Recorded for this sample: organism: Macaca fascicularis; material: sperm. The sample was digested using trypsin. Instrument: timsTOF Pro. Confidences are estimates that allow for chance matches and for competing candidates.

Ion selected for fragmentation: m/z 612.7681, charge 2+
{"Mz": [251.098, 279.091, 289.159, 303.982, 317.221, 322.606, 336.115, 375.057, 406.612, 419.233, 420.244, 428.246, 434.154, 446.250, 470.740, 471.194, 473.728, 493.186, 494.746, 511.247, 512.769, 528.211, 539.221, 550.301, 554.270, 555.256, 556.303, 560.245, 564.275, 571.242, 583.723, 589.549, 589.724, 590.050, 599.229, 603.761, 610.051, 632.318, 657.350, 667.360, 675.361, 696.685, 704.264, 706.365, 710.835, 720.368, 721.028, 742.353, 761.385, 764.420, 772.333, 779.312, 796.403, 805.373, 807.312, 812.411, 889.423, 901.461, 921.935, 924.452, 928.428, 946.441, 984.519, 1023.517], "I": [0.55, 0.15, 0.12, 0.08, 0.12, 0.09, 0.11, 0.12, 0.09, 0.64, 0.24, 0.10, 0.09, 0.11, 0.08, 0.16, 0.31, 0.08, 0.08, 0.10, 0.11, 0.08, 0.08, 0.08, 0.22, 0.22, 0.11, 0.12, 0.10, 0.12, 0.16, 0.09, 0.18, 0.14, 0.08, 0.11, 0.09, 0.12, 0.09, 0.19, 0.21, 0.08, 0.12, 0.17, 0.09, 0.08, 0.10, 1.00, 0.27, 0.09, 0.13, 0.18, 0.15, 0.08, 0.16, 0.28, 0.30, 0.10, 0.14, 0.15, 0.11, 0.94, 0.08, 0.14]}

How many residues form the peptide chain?
It has 10 residues.

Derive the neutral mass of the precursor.
1223.522 Da; that is (m/z − 1.00728) times 2.

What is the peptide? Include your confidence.
1) DYGFEGHPFR (secure, 99%)

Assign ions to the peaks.
251.098 [a2]; 279.091 [b2]; 336.115 [b3]; 419.233 [y3]; 471.194 [internal FEGH]; 473.728 [y8²⁺]; 555.256 [y9²⁺]; 603.761 [parent-H2O²⁺]; 742.353 [y6]; 889.423 [y7]; 928.428 [y8-H2O]; 946.441 [y8]

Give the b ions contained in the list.
b2 and b3.

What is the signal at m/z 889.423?
That's y7 at m/z 889.423, in other words the last 7 residues (FEGHPFR), charge 1+.